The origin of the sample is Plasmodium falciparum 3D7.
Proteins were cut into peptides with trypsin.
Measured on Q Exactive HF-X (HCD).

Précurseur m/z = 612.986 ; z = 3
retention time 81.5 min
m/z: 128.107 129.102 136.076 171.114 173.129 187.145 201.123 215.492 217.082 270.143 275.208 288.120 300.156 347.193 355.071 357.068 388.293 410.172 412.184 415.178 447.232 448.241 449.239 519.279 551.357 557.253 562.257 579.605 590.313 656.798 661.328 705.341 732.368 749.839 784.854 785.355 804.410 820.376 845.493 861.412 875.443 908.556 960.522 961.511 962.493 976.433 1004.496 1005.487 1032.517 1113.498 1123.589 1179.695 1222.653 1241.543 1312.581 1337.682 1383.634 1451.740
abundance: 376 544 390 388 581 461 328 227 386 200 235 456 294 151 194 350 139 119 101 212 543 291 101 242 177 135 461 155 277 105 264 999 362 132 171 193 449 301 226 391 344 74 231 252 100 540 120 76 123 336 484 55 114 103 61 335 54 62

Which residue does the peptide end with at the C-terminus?
Lysine (K).

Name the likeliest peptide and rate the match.
VTDAIDVYDFFYIKK (0.99)

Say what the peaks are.
y1-H2O (129.102) | immonium Y (136.076) | a2 (173.129) | b2 (201.123) | y2 (275.208) | int(TDA) (288.120) | int(DAI) (300.156) | y3 (388.293) | int(DFF) (410.172) | y4 (551.357) | y6 (845.493) | y7 (960.522) | y8 (1123.589) | y9 (1222.653) | y10 (1337.682)

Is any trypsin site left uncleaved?
No cut occurred after K14, so the count is 1.

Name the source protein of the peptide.
High molecular weight rhoptry protein 2 (RhopH2, C0H571), residues 972 to 986.

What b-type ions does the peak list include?
b2.

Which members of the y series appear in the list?
y2, y3, y4, y6, y7, y8, y9 and y10.